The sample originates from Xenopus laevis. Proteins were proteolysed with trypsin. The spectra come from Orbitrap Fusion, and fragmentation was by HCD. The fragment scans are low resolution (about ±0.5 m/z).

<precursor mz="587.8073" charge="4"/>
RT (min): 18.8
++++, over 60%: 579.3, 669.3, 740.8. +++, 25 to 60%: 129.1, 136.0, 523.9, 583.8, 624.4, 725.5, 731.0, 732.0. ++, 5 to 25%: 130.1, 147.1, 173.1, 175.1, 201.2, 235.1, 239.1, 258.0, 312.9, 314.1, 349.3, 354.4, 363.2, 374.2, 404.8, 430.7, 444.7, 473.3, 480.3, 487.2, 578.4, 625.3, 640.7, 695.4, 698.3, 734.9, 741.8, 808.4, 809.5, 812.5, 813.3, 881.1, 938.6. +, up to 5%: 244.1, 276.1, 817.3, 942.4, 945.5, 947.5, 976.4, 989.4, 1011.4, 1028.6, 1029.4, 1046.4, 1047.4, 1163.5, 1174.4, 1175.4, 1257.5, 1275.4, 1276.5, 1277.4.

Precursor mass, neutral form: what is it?
The m/z less the proton mass (1.00728), all multiplied by 4, is 2347.200 Da.

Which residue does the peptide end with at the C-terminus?
K, that is, lysine.

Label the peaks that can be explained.
y1-H2O = 129.1, Y immonium = 136.0, y1 = 147.1, y4(2+) = 244.1, y5(2+) = 312.9, b7(2+) = 363.2, y3 = 374.2, y7(2+) = 404.8, b8(2+) = 444.7, b5 = 473.3, b9(2+) = 480.3, y4 = 487.2, y9(2+) = 523.9, y5 = 624.4, y5 isotope = 625.3, y12(2+) = 695.4, b7 = 725.5, y13(2+) = 731.0, b20(3+) or y20-H2O(3+) = 734.9, y20(3+) = 740.8, y7 = 808.4, y7 isotope = 809.5, y14(2+) = 812.5, y15(2+) = 881.1, y16(2+) = 938.6, b9-NH3 = 942.4, y8 = 945.5, y9-H2O = 1028.6, y9 = 1046.4, y11 = 1276.5, y11 isotope = 1277.4

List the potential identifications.
KSGVTDHYALDDTHALHLARK
Assignment confidence: 99%

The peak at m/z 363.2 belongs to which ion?
The peak at m/z 363.2 is assigned to b7(2+), which represents the first 7 residues (KSGVTDH), charge 2+.

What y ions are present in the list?
y1, y3, y4, y5, y7, y8, y9, y11, y12, y13, y14, y15, y16 and y20.

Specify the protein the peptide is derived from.
Methylcrotonoyl-CoA carboxylase beta chain, mitochondrial (mccc2.S, A2VD97), residues 268 to 288; it is shared, with other genes numbering 1.

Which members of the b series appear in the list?
b5, b7, b8 and b9.